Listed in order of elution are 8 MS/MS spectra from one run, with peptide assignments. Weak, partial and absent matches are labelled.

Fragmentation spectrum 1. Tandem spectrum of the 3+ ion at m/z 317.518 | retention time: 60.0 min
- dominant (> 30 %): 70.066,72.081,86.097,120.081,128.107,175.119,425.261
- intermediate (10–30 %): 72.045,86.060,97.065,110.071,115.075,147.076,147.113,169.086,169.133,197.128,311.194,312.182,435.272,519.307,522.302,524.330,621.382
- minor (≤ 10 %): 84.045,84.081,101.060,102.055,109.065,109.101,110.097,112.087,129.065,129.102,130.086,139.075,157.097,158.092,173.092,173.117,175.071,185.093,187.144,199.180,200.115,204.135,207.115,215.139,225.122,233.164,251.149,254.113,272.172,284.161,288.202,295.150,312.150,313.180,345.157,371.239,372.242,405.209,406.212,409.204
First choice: [Acetyl]-LSSPVLHR
Confidence: very likely
Explained peaks:
70.07 immonium P
72.08 immonium V
86.10 immonium L/I
110.07 immonium H
112.09 immonium R-NH3
128.11 a1
147.08 int SS-CO
157.10 int SP-CO
158.09 y1-NH3
169.13 int PV-CO
175.07 int SS
175.12 y1
185.09 int SP
197.13 int PV
215.14 a2
225.12 b2-H2O
251.15 int LH
284.16 int SPV
295.15 y2-NH3
311.19 y5++
409.20 b4-H2O
425.26 y3
524.33 y4
621.38 y5

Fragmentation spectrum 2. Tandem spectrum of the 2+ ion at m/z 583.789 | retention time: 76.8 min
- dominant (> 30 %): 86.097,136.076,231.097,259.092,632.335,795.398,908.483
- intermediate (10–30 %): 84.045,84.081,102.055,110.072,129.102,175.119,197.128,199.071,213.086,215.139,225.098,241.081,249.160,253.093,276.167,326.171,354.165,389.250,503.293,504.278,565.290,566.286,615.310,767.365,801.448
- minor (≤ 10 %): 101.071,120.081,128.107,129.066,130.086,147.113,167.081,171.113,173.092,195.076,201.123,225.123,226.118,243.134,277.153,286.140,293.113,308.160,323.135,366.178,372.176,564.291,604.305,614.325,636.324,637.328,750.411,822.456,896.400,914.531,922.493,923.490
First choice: EELYQN[Deamidated]LTR
Confidence: likely
Could also be: EELYQ[Deamidated]NLTR (long shot)
Explained peaks under the best match:
84.05 immonium E-H2O
86.10 immonium L/I
101.07 immonium Q
102.06 a1
136.08 immonium Y
175.12 y1
197.13 int LT-H2O
215.14 int LT
225.12 int EL-H2O
231.10 a2
241.08 b2-H2O
243.13 int EL
249.16 int LY-CO
259.09 b2
276.17 y2
277.15 int LY
308.16 y5-NH3++
354.17 b3-H2O
372.18 b3
389.25 y3
504.28 y4
614.33 y5-H2O
615.31 y5-NH3
632.34 y5
795.40 y6
908.48 y7

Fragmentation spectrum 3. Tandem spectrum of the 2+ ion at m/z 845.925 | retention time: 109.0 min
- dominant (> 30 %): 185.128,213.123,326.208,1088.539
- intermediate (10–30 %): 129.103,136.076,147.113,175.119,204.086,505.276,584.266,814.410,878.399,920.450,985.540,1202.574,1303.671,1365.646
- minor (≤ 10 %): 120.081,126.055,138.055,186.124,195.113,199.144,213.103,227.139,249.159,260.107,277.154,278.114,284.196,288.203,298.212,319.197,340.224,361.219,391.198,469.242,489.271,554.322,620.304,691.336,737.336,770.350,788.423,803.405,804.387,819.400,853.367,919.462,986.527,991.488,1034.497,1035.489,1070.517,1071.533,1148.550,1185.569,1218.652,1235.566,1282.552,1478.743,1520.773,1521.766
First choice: [Acetyl]-AVIYNPATQADWTAK
Confidence: very likely
Explained peaks:
129.10 y1-H2O
136.08 immonium Y
147.11 y1
185.13 a2
195.11 b2-H2O
213.12 b2
249.16 int IY-CO
277.15 int IY
278.11 int YN
298.21 a3
319.20 y3
326.21 b3
391.20 int IYN
469.24 int PATQA
489.27 b4
505.28 y4
584.27 int PATQAD
620.30 y5
691.34 y6
819.40 y7
920.45 y8
991.49 y9
1070.52 y10-H2O
1088.54 y10
1202.57 y11
1365.65 y12
1478.74 y13

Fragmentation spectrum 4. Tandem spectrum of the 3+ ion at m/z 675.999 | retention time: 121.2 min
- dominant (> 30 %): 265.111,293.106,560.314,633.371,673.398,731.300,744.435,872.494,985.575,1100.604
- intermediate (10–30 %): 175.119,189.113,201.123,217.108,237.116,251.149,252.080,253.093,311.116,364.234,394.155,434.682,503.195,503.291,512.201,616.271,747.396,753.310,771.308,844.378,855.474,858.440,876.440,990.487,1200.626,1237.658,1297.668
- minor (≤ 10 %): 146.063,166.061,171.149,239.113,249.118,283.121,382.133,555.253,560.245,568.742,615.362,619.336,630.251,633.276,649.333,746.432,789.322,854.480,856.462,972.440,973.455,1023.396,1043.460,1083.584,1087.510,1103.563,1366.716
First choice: [Delta:H(2)C(2)]-M[Oxidation]HTTFEHDIQALGTQVR
Confidence: very likely
Explained peaks:
146.06 a1
175.12 y1
239.11 int HT
253.09 int HD
283.12 a2
293.11 b2-H2O
311.12 b2
382.13 int EHD
394.16 b3-H2O
503.29 y4
512.20 b8-H2O++
560.31 y5
568.74 b9-H2O++
619.34 y11++
673.40 y6
744.44 y7
771.31 b6-H2O
789.32 b6
854.48 y8-H2O
855.47 y8-NH3
858.44 y15++
872.49 y8
985.58 y9
1023.40 b8-H2O
1083.58 y10-NH3
1100.60 y10
1237.66 y11
1366.72 y12

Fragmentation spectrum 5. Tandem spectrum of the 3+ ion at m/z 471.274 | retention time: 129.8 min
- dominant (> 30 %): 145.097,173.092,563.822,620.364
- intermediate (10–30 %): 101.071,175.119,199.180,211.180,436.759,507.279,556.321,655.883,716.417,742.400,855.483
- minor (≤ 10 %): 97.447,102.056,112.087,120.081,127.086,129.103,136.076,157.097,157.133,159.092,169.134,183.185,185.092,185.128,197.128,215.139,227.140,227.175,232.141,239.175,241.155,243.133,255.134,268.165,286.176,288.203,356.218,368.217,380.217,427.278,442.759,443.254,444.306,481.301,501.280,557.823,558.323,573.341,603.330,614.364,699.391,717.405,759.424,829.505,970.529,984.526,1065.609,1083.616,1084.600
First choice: ATATVRPAAQ[Deamidated]RLR
Confidence: long shot
Explained peaks:
112.09 immonium R-NH3
145.10 a2
173.09 b2
175.12 y1
288.20 y2
427.28 y3-NH3
444.31 y3
556.32 y4-NH3
573.34 y4
620.36 y11++

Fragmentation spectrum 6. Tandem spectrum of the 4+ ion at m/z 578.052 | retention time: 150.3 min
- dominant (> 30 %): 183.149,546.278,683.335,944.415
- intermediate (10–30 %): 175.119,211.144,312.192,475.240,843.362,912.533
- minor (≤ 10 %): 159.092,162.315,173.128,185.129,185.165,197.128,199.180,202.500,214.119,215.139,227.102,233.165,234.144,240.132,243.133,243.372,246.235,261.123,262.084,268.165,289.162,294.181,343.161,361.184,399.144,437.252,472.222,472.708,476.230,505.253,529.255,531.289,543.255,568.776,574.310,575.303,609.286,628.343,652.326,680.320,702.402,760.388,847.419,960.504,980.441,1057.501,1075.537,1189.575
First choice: PGHTTVSLGGVLNDLSWHYVR with an M+1 precursor
Confidence: very likely
Explained peaks:
159.09 immonium W
175.12 y1
437.25 y3
476.23 b5-H2O
574.31 y4
760.39 y5
847.42 y6
960.50 y7
1075.54 y8
1189.58 y9

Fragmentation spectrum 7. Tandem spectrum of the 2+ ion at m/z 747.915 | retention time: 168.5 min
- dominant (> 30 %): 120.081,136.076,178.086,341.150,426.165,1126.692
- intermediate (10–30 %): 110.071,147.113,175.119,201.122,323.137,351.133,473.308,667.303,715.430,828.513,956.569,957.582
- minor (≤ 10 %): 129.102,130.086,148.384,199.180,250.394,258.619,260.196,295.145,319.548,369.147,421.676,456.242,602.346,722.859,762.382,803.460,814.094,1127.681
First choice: [Acetyl]-YYGLQILENVIK
Confidence: likely
Explained peaks:
129.10 y1-H2O
130.09 y1-NH3
136.08 immonium Y
147.11 y1
178.09 a1
260.20 y2
341.15 a2
351.13 b2-H2O
369.15 b2
426.17 b3
456.24 int LENV
473.31 y4
602.35 y5
667.30 b5
715.43 y6
762.38 b6-H2O
828.51 y7
956.57 y8
1126.69 y10

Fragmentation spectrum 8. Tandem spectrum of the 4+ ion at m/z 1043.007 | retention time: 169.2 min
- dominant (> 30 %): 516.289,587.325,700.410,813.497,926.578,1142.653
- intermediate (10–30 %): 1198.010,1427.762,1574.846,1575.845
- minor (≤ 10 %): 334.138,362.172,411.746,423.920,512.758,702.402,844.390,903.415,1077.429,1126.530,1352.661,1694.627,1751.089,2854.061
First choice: SPNKEIYC[Carbamidomethyl]HM[Oxidation]TC[Carbamidomethyl]ATDTNNIQVVFDAVTDIIIANNLR with an M+2 precursor
Confidence: likely
Could also be: SP[Oxidation]NKEIYC[Carbamidomethyl]HMTC[Carbamidomethyl]ATDTNNIQVVFDAVTDIIIANNLR with an M+2 precursor (long shot)
Explained peaks under the best match:
334.14 int FDA
362.17 int VFD
516.29 y4
587.33 y5
700.41 y6
813.50 y7
926.58 y8
1077.43 b18++
1142.65 y10
1198.01 b20++
1574.85 y14
1575.85 y14 iso1

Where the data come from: Sample species: Mus musculus. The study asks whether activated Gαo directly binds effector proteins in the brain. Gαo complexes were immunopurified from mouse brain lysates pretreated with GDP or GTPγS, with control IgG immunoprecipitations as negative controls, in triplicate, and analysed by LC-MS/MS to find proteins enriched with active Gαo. Experimental condition: material: whole brain lysate immunoprecipitate; treatment: anti-Gαo IP, GDP; dose: 100 µM nucleotide; extract: gel plug in-gel tryptic digest. The digest was prepared with trypsin. Recorded with HCD fragmentation (instrument: Q Exactive Plus).